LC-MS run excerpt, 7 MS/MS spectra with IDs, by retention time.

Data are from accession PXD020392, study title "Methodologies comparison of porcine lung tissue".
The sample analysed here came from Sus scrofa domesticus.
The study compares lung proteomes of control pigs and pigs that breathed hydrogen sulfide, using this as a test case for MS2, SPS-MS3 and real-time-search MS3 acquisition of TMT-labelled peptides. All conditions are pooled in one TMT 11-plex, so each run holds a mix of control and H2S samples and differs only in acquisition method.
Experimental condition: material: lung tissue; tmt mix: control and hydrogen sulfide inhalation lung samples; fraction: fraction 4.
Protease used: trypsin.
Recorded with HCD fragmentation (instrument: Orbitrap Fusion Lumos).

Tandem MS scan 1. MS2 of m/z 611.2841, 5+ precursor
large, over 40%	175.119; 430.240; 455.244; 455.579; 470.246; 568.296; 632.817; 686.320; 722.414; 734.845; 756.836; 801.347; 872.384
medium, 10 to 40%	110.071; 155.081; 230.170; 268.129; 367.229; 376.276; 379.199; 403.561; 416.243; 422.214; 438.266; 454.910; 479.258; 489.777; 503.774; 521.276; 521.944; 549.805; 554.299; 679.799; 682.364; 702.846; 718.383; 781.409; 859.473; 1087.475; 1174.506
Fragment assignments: 175.119 is y1; 470.246 is y4; 686.320 is y6; 801.347 is y7; 872.384 is y8; 1087.475 is y10; 1174.506 is y11; 679.799 is y13^2; 756.836 is y15^2; 367.229 is b1; 438.266 is b2; 722.414 is b5; 859.473 is b6; 430.240 is b6^2; 503.774 is b7^2; 568.296 is b8^2; 379.199 is b8^3; 632.817 is b9^2; 422.214 is b9^3; 734.845 is b11^2; 155.081 is internal-PG; 110.071 is imm. H; 230.170 is cleaved tag
First choice: (tmt)-HAVGQHFEEM(ox)GAPGPSSSQADSEASHR with an M+1 precursor
ID confidence: secure, 98%
Matched intensity: 68%

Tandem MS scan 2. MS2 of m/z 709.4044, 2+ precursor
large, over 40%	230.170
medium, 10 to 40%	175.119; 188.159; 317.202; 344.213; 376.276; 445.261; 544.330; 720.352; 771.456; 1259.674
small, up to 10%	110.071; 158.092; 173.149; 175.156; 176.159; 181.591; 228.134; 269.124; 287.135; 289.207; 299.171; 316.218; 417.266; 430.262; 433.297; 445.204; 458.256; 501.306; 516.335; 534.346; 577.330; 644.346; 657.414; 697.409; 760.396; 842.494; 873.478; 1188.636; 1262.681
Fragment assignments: 175.119 is y1; 760.396 is y7; 873.478 is y8; 317.202 is b1; 445.261 is b2; 544.330 is b3; 657.414 is b4; 771.456 is b5; 842.494 is b6; 158.092 is y1-NH3; 287.135 is y2-NH3; 445.204 is y4-NH3; 289.207 is a1; 417.266 is a2; 516.335 is a3; 299.171 is internal-INA; 230.170 is cleaved tag
First choice: (tmt)-SQVINAIGTER with an M+1 precursor
ID confidence: secure, 99%
Matched intensity: 60%

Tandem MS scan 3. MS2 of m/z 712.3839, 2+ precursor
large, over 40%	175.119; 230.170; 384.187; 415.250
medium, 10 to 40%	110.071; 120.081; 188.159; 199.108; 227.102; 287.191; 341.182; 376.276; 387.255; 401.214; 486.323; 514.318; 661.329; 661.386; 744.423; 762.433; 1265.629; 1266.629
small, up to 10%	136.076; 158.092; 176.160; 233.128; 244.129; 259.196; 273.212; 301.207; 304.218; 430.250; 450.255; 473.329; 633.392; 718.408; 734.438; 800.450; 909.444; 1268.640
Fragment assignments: 175.119 is y1; 401.214 is y3; 661.329 is y5; 909.444 is y7; 287.191 is b1; 415.250 is b2; 514.318 is b3; 661.386 is b4; 762.433 is b5; 158.092 is y1-NH3; 384.187 is y3-NH3; 744.423 is b5-H2O; 259.196 is a1; 387.255 is a2; 486.323 is a3; 633.392 is a4; 734.438 is a5; 199.108 is internal-TP; 227.102 is internal-PE; 120.081 is imm. F; 136.076 is imm. Y; 230.170 is cleaved tag
First choice: (tmt)-GQVFTPYPER with an M+1 precursor
ID confidence: secure, 99%
Matched intensity: 73%

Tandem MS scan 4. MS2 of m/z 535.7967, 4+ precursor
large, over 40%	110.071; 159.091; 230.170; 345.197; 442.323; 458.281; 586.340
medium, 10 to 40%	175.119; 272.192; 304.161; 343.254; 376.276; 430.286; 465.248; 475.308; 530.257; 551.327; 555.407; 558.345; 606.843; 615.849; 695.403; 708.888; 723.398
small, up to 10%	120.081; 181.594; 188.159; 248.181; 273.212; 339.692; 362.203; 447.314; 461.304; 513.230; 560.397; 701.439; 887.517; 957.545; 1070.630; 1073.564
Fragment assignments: 175.119 is y1; 304.161 is y2; 530.257 is y4; 887.517 is y5; 551.327 is y7^2; 615.849 is y8^2; 708.888 is y9^2; 345.197 is b1; 458.281 is b2; 586.340 is b3; 723.398 is b4; 362.203 is b4^2; 513.230 is y4-NH3; 606.843 is y8-H2O^2; 430.286 is a2; 558.345 is a3; 695.403 is a4; 701.439 is internal-ETLK(tmt); 110.071 is imm. H; 159.091 is imm. W; 230.170 is cleaved tag
First choice: (tmt)-DIQHWETLK(tmt)PEER with an M+1 precursor
ID confidence: secure, 99%
Matched intensity: 73%

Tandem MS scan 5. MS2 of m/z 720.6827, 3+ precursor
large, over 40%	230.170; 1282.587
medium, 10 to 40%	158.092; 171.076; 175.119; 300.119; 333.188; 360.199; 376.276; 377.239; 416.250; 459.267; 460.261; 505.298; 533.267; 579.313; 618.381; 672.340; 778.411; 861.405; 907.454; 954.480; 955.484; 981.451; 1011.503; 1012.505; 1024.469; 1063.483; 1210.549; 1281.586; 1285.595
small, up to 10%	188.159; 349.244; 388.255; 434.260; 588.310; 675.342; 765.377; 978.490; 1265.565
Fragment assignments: 175.119 is y1; 360.199 is y3; 588.310 is y5; 460.261 is b2; 672.340 is b4; 158.092 is y1-NH3; 1285.595 is y11-H2O; 230.170 is cleaved tag
First choice: (tmt)-TEPDPSQDTELELDGQR with an M+1 precursor
ID confidence: probable, 85%
Matched intensity: 34%

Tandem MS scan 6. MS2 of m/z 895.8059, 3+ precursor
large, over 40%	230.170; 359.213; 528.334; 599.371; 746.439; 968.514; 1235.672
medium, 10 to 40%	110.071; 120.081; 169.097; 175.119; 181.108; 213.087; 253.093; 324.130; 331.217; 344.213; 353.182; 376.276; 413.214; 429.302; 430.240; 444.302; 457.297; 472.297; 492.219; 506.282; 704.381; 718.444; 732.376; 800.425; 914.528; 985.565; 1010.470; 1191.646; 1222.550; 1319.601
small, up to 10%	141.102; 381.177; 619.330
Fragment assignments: 175.119 is y1; 430.240 is y4; 800.425 is y8; 968.514 is y10; 1235.672 is y13; 344.213 is b1; 457.297 is b2; 528.334 is b3; 599.371 is b4; 746.439 is b5; 914.528 is b7; 985.565 is b8; 619.330 is b10^2; 413.214 is y4-NH3; 429.302 is a2; 718.444 is a5; 141.102 is internal-PA-CO; 169.097 is internal-PA; 213.087 is internal-DP; 253.093 is internal-HD; 324.130 is internal-AHD; 381.177 is internal-PDPA; 492.219 is internal-PAAHD; 110.071 is imm. H; 120.081 is imm. F; 230.170 is cleaved tag
First choice: (tmt)-NLAAFPAAHDPDPAVPAPTATPSAR with an M+1 precursor
ID confidence: secure, 99%
Matched intensity: 77%

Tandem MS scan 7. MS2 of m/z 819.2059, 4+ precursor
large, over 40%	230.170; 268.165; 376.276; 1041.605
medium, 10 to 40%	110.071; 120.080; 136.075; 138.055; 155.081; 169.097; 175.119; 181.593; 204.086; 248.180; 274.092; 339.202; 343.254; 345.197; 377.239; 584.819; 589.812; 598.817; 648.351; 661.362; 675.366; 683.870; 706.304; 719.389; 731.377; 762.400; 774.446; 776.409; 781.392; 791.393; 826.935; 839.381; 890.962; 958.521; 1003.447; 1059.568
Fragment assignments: 175.119 is y1; 661.362 is y6; 774.446 is y7; 1041.605 is y10; 377.239 is b1; 675.366 is b4; 762.400 is b5; 958.521 is b7; 1059.568 is b8; 598.817 is b9^2; 648.351 is b10^2; 683.870 is b11^2; 719.389 is b12^2; 776.409 is b13^2; 826.935 is b14^2; 890.962 is b15^2; 589.812 is b9-H2O^2; 155.081 is internal-PG; 169.097 is internal-PA; 268.165 is internal-PGL; 339.202 is internal-PGLA; 110.071 is imm. H; 120.080 is imm. F; 230.170 is cleaved tag
First choice: (tmt)-FPSNSPVTHVAANTQPGLAIPAVITVTANR with an M+1 precursor
ID confidence: secure, 99%
Matched intensity: 69%